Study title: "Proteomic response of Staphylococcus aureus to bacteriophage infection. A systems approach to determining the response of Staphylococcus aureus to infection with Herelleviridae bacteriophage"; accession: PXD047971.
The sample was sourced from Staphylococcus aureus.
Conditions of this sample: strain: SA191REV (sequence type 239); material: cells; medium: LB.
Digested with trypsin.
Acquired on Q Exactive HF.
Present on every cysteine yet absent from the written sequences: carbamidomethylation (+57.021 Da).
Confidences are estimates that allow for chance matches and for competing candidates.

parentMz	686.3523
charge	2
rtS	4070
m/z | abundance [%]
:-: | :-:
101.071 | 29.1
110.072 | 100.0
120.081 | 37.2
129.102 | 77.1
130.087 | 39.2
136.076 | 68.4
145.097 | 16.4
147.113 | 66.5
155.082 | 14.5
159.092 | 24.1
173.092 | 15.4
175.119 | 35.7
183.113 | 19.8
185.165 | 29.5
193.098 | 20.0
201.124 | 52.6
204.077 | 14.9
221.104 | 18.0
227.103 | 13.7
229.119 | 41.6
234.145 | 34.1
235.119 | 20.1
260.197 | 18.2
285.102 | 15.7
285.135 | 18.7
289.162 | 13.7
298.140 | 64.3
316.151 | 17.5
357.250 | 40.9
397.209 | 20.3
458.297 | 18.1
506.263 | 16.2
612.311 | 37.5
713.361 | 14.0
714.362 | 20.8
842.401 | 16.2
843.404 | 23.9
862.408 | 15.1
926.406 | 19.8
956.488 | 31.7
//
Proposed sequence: HM(ox)AQDIVDLVSK
Confidence: 0.90
Theoretical neutral mass: 1370.6864 Da; From protein: Aerobic glycerol-3-phosphate dehydrogenase (glpD, Q99UH2); Location: 381-392; Organism: Staphylococcus aureus; Stretches of unproven order: H1-M2, A3-D8, L9-V10
Identified fragments: imm. H (110.072), y1-H2O (129.102), y1 (147.113), y1-NH3 (130.087), y2 (234.145), imm. Q (101.071), b8 (926.406), b2-CH4SO (221.104), b2 (285.102), b8-CH4SO (862.408)